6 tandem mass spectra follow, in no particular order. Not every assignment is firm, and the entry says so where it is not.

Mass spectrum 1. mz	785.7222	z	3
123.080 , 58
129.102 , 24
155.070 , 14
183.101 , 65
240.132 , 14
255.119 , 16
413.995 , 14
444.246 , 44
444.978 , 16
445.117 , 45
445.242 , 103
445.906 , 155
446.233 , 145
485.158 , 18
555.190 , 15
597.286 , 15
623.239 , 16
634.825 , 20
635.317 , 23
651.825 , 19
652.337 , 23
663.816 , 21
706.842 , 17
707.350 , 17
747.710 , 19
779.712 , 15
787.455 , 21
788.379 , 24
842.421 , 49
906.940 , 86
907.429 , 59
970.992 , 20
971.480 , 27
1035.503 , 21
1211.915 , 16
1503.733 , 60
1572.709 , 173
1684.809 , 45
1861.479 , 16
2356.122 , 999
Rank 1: DAVEKESALSPGEDVQRGPQSR
Confidence in the match: 60%
Peak annotations:
123.080 , 58 = ?
129.102 , 24 = ?
155.070 , 14 = ?
183.101 , 65 = ?
240.132 , 14 = ?
255.119 , 16 = ?
413.995 , 14 = ?
444.246 , 44 = ?
444.978 , 16 = ?
445.117 , 45 = ?
445.242 , 103 = ?
445.906 , 155 = ?
446.233 , 145 = ?
485.158 , 18 = ?
555.190 , 15 = ?
597.286 , 15 = ?
623.239 , 16 = ?
634.825 , 20 = ?
635.317 , 23 = ?
651.825 , 19 = ?
652.337 , 23 = ?
663.816 , 21 = ?
706.842 , 17 = y13(2+)
707.350 , 17 = ?
747.710 , 19 = ?
779.712 , 15 = precursor-18(3+)
787.455 , 21 = ?
788.379 , 24 = ?
842.421 , 49 = y16(2+)
906.940 , 86 = y17(2+)
907.429 , 59 = ?
970.992 , 20 = y18(2+)
971.480 , 27 = ?
1035.503 , 21 = y19(2+)
1211.915 , 16 = ?
1503.733 , 60 = ?
1572.709 , 173 = ?
1684.809 , 45 = ?
1861.479 , 16 = ?
2356.122 , 999 = ?

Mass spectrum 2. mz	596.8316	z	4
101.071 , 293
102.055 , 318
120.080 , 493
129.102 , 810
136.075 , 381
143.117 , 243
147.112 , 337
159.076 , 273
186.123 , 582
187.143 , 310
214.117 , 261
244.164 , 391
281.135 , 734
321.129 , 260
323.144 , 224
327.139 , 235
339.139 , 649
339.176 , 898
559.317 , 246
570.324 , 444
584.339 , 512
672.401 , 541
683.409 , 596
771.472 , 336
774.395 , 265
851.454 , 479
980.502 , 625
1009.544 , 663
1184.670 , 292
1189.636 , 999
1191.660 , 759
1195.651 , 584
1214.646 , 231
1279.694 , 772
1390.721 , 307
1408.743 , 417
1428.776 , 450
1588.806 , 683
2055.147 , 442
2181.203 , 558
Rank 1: GLKDGVILC[Carbamidomethyl]TLM[Oxidation]NKLQPGSVPK
Confidence in the match: 90%
Peak annotations:
101.071 , 293 = immonium Q
102.055 , 318 = ?
120.080 , 493 = ?
129.102 , 810 = y1-18
136.075 , 381 = ?
143.117 , 243 = a2
147.112 , 337 = y1
159.076 , 273 = ?
186.123 , 582 = ?
187.143 , 310 = ?
214.117 , 261 = ?
244.164 , 391 = y2
281.135 , 734 = ?
321.129 , 260 = ?
323.144 , 224 = ?
327.139 , 235 = ?
339.139 , 649 = ?
339.176 , 898 = ?
559.317 , 246 = ?
570.324 , 444 = b6
584.339 , 512 = y6
672.401 , 541 = ?
683.409 , 596 = b7
771.472 , 336 = ?
774.395 , 265 = ?
851.454 , 479 = y15(2+)
980.502 , 625 = ?
1009.544 , 663 = ?
1184.670 , 292 = ?
1189.636 , 999 = ?
1191.660 , 759 = ?
1195.651 , 584 = ?
1214.646 , 231 = y11
1279.694 , 772 = ?
1390.721 , 307 = ?
1408.743 , 417 = ?
1428.776 , 450 = y13
1588.806 , 683 = y14
2055.147 , 442 = ?
2181.203 , 558 = ?

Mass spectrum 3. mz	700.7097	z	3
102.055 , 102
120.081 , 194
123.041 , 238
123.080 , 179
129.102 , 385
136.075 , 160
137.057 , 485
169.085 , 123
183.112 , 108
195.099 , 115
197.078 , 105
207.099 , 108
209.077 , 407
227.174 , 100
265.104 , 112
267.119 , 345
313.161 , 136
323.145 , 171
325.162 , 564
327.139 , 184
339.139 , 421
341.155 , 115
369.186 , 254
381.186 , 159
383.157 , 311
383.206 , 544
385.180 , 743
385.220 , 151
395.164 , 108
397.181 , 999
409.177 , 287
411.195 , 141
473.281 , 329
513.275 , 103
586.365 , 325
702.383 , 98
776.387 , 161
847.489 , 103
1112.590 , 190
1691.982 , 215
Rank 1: GVNADKVGIEAAEM[Oxidation]LLANLR
Confidence in the match: 60%
Peak annotations:
102.055 , 102 = immonium E
120.081 , 194 = ?
123.041 , 238 = ?
123.080 , 179 = ?
129.102 , 385 = a2
136.075 , 160 = ?
137.057 , 485 = ?
169.085 , 123 = ?
183.112 , 108 = ?
195.099 , 115 = ?
197.078 , 105 = ?
207.099 , 108 = ?
209.077 , 407 = ?
227.174 , 100 = ?
265.104 , 112 = ?
267.119 , 345 = ?
313.161 , 136 = ?
323.145 , 171 = ?
325.162 , 564 = ?
327.139 , 184 = ?
339.139 , 421 = ?
341.155 , 115 = ?
369.186 , 254 = ?
381.186 , 159 = ?
383.157 , 311 = ?
383.206 , 544 = ?
385.180 , 743 = ?
385.220 , 151 = y3-17
395.164 , 108 = ?
397.181 , 999 = ?
409.177 , 287 = ?
411.195 , 141 = ?
473.281 , 329 = y4
513.275 , 103 = ?
586.365 , 325 = y5
702.383 , 98 = ?
776.387 , 161 = ?
847.489 , 103 = ?
1112.590 , 190 = ?
1691.982 , 215 = ?

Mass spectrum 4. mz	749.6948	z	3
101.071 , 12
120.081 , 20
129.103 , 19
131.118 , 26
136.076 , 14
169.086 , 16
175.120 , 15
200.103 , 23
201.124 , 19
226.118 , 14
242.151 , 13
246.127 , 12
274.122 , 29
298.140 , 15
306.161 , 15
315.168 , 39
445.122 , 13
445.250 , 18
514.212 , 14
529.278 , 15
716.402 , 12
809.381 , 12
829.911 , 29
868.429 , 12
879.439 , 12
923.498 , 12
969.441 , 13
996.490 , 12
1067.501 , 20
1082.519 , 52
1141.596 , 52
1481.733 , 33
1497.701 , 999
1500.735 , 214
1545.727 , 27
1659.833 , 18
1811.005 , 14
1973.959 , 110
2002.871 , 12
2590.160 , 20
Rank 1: IC[Carbamidomethyl]SEVLQM[Oxidation]EPDNVNALKDR
Confidence in the match: 90%
Peak annotations:
101.071 , 12 = immonium Q
120.081 , 20 = ?
129.103 , 19 = ?
131.118 , 26 = ?
136.076 , 14 = ?
169.086 , 16 = ?
175.120 , 15 = y1
200.103 , 23 = ?
201.124 , 19 = ?
226.118 , 14 = ?
242.151 , 13 = ?
246.127 , 12 = a2
274.122 , 29 = b2
298.140 , 15 = ?
306.161 , 15 = ?
315.168 , 39 = ?
445.122 , 13 = ?
445.250 , 18 = ?
514.212 , 14 = ?
529.278 , 15 = ?
716.402 , 12 = y6
809.381 , 12 = ?
829.911 , 29 = y14(2+)
868.429 , 12 = ?
879.439 , 12 = y15(2+)
923.498 , 12 = ?
969.441 , 13 = ?
996.490 , 12 = ?
1067.501 , 20 = y18(2+)
1082.519 , 52 = ?
1141.596 , 52 = y10
1481.733 , 33 = y13-64
1497.701 , 999 = ?
1500.735 , 214 = ?
1545.727 , 27 = y13
1659.833 , 18 = ?
1811.005 , 14 = ?
1973.959 , 110 = y17
2002.871 , 12 = ?
2590.160 , 20 = ?

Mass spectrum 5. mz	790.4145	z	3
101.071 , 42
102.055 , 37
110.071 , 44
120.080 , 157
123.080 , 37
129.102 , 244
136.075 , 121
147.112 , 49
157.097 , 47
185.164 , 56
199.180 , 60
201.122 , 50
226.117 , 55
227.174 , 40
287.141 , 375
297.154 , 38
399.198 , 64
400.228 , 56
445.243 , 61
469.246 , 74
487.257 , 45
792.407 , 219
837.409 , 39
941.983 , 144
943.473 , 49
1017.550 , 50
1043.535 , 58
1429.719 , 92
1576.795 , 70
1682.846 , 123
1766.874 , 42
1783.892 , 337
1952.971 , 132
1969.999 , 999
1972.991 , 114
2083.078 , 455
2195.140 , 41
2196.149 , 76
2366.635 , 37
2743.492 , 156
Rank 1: [Acetyl]-MLLSVTSRPGISTFGYNKNNK
Confidence in the match: 90%
Peak annotations:
101.071 , 42 = ?
102.055 , 37 = ?
110.071 , 44 = ?
120.080 , 157 = immonium F
123.080 , 37 = ?
129.102 , 244 = y1-18
136.075 , 121 = immonium Y
147.112 , 49 = y1
157.097 , 47 = ?
185.164 , 56 = ?
199.180 , 60 = LL-28 internal
201.122 , 50 = LS internal
226.117 , 55 = ?
227.174 , 40 = LL internal
287.141 , 375 = b2
297.154 , 38 = ?
399.198 , 64 = ?
400.228 , 56 = b3
445.243 , 61 = ?
469.246 , 74 = b4-18
487.257 , 45 = b4
792.407 , 219 = ?
837.409 , 39 = y7
941.983 , 144 = y17(2+)
943.473 , 49 = ?
1017.550 , 50 = ?
1043.535 , 58 = ?
1429.719 , 92 = ?
1576.795 , 70 = ?
1682.846 , 123 = y15
1766.874 , 42 = y16-17
1783.892 , 337 = y16
1952.971 , 132 = y18-17
1969.999 , 999 = y18
1972.991 , 114 = ?
2083.078 , 455 = y19
2195.140 , 41 = ?
2196.149 , 76 = y20
2366.635 , 37 = ?
2743.492 , 156 = ?

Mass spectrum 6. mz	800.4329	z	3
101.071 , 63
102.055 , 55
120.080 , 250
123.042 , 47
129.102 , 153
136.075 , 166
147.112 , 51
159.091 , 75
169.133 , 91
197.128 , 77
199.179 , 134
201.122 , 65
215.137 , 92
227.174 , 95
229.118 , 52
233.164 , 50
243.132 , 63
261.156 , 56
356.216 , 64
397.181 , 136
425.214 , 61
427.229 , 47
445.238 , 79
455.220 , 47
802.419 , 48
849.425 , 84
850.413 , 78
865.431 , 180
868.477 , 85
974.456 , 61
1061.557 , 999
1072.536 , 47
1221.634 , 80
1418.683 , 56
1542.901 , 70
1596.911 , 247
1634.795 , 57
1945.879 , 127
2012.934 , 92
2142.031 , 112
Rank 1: LIEIGENVLNGSVPVSQFEINK
Confidence in the match: 90%
Peak annotations:
101.071 , 63 = immonium Q
102.055 , 55 = immonium E
120.080 , 250 = immonium F
123.042 , 47 = ?
129.102 , 153 = y1-18
136.075 , 166 = ?
147.112 , 51 = y1
159.091 , 75 = ?
169.133 , 91 = VP-28 internal
197.128 , 77 = VP internal
199.179 , 134 = a2
201.122 , 65 = ?
215.137 , 92 = IE-28 internal
227.174 , 95 = b2
229.118 , 52 = ?
233.164 , 50 = ?
243.132 , 63 = IE internal
261.156 , 56 = y2
356.216 , 64 = b3
397.181 , 136 = ?
425.214 , 61 = ?
427.229 , 47 = ?
445.238 , 79 = ?
455.220 , 47 = ?
802.419 , 48 = ?
849.425 , 84 = ?
850.413 , 78 = ?
865.431 , 180 = y7
868.477 , 85 = b8
974.456 , 61 = ?
1061.557 , 999 = y9
1072.536 , 47 = ?
1221.634 , 80 = b12-18
1418.683 , 56 = ?
1542.901 , 70 = ?
1596.911 , 247 = ?
1634.795 , 57 = ?
1945.879 , 127 = ?
2012.934 , 92 = ?
2142.031 , 112 = ?

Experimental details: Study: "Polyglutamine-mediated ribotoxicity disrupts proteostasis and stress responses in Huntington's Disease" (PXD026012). Species in the dataset: Homo sapiens and Mus musculus. The study asks how polyglutamine-expanded huntingtin disrupts translation, leading to ribosome pausing, collisions and eIF5A depletion in Huntington's disease models. Proteomics was done on isolated polysomes, including RNase-digested polysomes, and on detergent-resistant aggregate fractions from HD mouse brain and cultured cells. Digestion was done with trypsin. Charge deconvolution was applied to those fragments whose charge was readable.